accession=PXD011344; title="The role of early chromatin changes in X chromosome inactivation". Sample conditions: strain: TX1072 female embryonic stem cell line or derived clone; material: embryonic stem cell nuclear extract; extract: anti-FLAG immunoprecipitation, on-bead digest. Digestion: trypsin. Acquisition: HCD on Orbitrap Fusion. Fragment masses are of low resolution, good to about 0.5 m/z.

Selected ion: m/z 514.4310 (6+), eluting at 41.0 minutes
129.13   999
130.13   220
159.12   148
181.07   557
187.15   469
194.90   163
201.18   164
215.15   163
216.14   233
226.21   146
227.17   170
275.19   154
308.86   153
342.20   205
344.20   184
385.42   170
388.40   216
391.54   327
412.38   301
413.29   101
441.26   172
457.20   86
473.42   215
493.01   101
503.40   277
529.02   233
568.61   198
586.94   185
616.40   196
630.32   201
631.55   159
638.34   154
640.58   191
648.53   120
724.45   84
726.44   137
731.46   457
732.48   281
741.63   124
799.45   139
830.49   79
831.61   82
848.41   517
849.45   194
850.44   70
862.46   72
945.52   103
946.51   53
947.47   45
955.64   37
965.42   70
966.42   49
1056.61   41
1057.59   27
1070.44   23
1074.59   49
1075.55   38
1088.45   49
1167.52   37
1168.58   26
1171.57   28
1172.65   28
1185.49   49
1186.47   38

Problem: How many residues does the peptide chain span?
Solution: 27 residues.

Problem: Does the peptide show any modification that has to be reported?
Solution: No reportable modification.

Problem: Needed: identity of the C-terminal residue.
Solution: It is lysine (K).

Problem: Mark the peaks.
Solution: 129.13 -> y1-H2O+, 159.12 -> imm. W, 187.15 -> b2+, 194.90 -> y3++, 275.19 -> y2+, 308.86 -> y5++, 388.40 -> y3+, 412.38 -> b4+ or b7++, 473.42 -> y8++, 503.40 -> y4+, 616.40 -> y5+, 640.58 -> b11++, 726.44 -> b6+, 731.46 -> y6+, 732.48 -> y6+ isotope, 741.63 -> b13++, 830.49 -> y7+, 848.41 -> y22+++, 945.52 -> y8+, 946.51 -> y8+ isotope, 1056.61 -> y9-H2O+, 1074.59 -> y9+, 1075.55 -> y9+ isotope, 1171.57 -> y10+

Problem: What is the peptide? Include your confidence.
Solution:
* VSKPKWPPEDDVCKTEAPEDVDLDLKK, 0.99

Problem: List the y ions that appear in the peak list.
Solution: y2, y3, y4, y5, y6, y7, y8, y9, y10 and y22.